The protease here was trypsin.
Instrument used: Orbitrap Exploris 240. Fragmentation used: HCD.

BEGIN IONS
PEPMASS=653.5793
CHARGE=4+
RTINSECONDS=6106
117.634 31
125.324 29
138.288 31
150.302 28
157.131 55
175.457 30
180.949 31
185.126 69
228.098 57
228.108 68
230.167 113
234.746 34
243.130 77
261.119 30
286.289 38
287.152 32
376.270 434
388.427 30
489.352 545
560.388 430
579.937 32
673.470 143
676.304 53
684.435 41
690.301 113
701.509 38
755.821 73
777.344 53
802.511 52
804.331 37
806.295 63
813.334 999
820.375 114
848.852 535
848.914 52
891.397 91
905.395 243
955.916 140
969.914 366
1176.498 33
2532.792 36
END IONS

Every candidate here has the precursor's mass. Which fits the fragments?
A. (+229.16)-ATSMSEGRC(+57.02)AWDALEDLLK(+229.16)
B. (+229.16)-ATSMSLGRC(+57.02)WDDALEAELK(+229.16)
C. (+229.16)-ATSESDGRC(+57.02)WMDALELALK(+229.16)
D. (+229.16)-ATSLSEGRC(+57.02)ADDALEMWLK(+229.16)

Answer: C
Count of matched b and y ions: 2 for A, 2 for B, 12 for C and 2 for D.

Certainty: 99%
Identified fragments:
| m/z | ion |
|---|---|
| 157.131 | internal AL-CO |
| 185.126 | internal AL |
| 230.167 | whole tag |
| 243.130 | internal LE |
| 376.270 | y1 |
| 489.352 | y2 |
| 560.388 | y3 |
| 673.470 | y4 |
| 690.301 | b10^2 |
| 755.821 | b11^2 |
| 802.511 | y5 |
| 804.331 | b12-H2O^2 |
| 813.334 | b12^2 |
| 820.375 | b6 |
| 848.852 | b13^2 |
| 905.395 | b14^2 |
| 969.914 | b15^2 |
| 1176.498 | b9-NH3 |